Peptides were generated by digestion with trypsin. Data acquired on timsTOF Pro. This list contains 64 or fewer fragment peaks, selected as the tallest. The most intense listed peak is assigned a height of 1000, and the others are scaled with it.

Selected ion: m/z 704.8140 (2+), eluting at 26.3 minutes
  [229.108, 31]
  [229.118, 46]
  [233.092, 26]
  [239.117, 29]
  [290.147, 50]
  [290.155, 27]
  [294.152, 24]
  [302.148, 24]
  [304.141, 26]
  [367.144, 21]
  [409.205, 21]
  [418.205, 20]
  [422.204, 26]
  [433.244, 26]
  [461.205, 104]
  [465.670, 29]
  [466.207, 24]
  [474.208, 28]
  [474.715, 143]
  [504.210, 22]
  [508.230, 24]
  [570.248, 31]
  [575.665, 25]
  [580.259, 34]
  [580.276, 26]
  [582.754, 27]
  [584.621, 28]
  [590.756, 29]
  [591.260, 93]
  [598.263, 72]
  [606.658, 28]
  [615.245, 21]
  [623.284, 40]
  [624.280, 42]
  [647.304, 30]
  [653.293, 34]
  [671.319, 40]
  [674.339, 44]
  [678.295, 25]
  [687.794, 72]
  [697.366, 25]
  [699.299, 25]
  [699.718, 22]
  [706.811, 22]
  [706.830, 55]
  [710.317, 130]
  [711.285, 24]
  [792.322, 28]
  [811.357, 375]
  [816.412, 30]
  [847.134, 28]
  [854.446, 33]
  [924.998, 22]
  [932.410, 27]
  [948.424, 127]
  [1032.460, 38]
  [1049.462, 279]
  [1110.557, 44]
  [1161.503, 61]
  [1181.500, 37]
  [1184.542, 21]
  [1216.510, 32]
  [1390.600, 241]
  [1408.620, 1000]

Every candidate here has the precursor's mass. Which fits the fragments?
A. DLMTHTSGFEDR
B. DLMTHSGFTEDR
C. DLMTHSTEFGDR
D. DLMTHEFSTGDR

A, peptide DLMTHTSGFEDR.

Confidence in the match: near certain, 99%
Assignments: 290.147 y2 | 623.284 y5 | 710.317 y6 | 811.357 y7 | 948.424 y8 | 474.715 y8++ | 1049.462 y9 | 590.756 y10++ | 647.304 y11++ | 229.118 b2 | 461.205 b4 | 598.263 b5 | 699.299 b6 | 466.207 y8-NH3++ | 580.259 b5-H2O | 1216.510 b11-H2O | 671.319 a6 | 1408.620 p